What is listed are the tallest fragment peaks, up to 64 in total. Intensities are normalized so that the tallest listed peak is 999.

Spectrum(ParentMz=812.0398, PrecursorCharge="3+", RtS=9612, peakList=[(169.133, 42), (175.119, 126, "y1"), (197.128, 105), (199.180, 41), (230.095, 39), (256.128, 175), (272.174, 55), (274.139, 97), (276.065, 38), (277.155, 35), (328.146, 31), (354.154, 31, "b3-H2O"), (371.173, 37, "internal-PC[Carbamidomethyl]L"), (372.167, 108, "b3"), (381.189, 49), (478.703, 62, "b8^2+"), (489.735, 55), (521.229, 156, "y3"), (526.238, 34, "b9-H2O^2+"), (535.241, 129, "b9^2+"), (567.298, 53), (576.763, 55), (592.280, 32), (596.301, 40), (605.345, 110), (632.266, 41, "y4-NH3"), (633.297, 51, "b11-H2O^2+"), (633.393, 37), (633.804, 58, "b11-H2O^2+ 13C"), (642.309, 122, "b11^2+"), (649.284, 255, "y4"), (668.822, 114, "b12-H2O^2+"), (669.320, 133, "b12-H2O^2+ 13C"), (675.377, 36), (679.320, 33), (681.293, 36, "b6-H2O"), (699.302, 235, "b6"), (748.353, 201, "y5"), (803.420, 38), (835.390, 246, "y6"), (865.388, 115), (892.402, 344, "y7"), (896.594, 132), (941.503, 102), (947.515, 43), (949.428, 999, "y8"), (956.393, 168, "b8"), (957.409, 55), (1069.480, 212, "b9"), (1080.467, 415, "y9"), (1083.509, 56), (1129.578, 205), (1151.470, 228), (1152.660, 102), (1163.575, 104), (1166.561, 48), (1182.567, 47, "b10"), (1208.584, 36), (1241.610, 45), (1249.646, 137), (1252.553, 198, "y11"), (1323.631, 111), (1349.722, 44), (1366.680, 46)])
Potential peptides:
  AYHPTEPC[Carbamidomethyl]LLTAMGGSVQC[Carbamidomethyl]WR (confident)
Elemental formula: C105H160N30O31S3
Precursor error: -2.1 ppm
Share of listed intensity explained: 62%
Bonds covered: 14 of 20
Protein: WD repeat domain-containing protein 83 (WDR83, Q9BRX9)
Order not fixed by the main ion series: A1-H3, P4-E6, P7-C8, C19-W20

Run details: Species of origin: Homo sapiens. Experimental condition: strain: K562; treatment: none (nuclear proteome); extract: nuclear extract, FASP digest; method: label-free, SAX fractionation; fraction: SAX pH 6. Fragmentation method: HCD.